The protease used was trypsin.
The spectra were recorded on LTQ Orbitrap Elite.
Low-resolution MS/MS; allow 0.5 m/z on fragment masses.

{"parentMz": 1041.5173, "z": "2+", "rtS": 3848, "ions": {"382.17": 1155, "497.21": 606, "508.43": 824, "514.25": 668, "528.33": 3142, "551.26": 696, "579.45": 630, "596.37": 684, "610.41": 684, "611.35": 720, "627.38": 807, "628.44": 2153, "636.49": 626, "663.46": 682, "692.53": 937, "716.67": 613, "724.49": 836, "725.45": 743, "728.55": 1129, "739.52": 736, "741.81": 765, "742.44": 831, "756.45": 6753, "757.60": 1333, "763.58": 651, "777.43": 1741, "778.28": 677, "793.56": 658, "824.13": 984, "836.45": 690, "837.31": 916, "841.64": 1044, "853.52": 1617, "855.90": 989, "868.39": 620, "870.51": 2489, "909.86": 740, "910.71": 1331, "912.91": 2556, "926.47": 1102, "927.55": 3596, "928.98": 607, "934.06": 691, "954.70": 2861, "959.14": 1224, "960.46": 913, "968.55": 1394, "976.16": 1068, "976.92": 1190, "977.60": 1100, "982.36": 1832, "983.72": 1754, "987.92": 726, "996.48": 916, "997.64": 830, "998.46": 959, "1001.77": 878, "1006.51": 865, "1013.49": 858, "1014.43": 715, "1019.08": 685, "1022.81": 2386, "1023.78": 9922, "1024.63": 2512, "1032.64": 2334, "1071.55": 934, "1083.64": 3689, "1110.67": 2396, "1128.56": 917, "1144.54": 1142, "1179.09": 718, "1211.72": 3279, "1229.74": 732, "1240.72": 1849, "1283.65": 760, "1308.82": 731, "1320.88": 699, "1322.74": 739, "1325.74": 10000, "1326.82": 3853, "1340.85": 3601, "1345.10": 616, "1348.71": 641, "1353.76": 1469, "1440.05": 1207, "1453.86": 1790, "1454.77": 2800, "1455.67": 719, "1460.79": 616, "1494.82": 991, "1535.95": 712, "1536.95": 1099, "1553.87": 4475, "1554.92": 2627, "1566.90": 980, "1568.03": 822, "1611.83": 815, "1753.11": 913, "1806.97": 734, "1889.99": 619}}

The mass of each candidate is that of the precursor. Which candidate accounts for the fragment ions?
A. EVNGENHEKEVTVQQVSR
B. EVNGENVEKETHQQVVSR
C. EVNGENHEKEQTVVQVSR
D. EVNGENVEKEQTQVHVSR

Chosen: B (EVNGENVEKETHQQVVSR). Matching b and y ions: 11 for A, 18 for B, 11 for C and 16 for D.

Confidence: 99%
Peaks accounted for: 382.17 b4-H2O; 716.67 y6; 724.49 b7-H2O; 742.44 b7; 777.43 y13(2+); 836.45 y7-NH3; 853.52 y7; 870.51 y15(2+); 927.55 y16(2+); 954.70 y8 or b17(2+); 1032.64 precursor-H2O(2+); 1083.64 y9; 1110.67 b10-H2O; 1128.56 b10; 1211.72 y10; 1229.74 b11; 1322.74 y11-H2O; 1340.85 y11; 1348.71 b12-H2O; 1494.82 b13; 1535.95 y13-H2O; 1553.87 y13; 1554.92 y13 M+1; 1889.99 b17-H2O